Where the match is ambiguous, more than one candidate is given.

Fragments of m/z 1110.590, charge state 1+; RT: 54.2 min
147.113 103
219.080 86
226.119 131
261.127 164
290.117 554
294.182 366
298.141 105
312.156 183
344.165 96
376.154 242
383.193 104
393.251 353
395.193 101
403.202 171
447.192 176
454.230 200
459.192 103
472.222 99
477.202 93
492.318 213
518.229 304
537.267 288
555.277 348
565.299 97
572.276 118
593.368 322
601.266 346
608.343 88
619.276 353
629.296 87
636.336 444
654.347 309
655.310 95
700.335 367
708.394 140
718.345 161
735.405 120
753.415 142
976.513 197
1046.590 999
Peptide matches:
1) AAM[Oxidation]LDTVVFK (prob. 99%)
PTMs: oxidation on M3 | Molecular formula: C50H83N11O15S | Calculated mass: 1109.5791 Da | Intensity explained: 74% | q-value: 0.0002 | Protein match: 26S proteasome non-ATPase regulatory subunit 14 (PSMD14, O00487) | Position in protein: 301-310 | Measured neutral mass: 1109.583 Da | Residues whose order the peaks leave open: A1-M3
Peak assignments:
m/z 1046.590: prec-CH4SO+
m/z 290.117: b3+
m/z 700.335: b7-H2O+
m/z 294.182: y2+
m/z 393.251: y3+
m/z 619.276: b6+
m/z 555.277: b6-CH4SO+
m/z 601.266: b6-H2O+
m/z 593.368: y5+
m/z 654.347: b7-CH4SO+
m/z 518.229: b5+
m/z 376.154: int M[Oxidation]LD
m/z 492.318: y4+
m/z 454.230: b5-CH4SO+
m/z 447.192: int AM[Oxidation]LD
m/z 403.202: b4+
m/z 261.127: int M[Oxidation]L
m/z 718.345: b7+
m/z 753.415: b8-CH4SO+
m/z 708.394: y6+
m/z 226.119: b3-CH4SO+
m/z 147.113: y1+
m/z 477.202: int M[Oxidation]LDT
m/z 219.080: int AM[Oxidation]

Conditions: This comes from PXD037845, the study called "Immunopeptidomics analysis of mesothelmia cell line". Species of origin: Homo sapiens. Keep in mind that nobody digested this sample with a protease before measuring it. Note that the instrument was Orbitrap Fusion.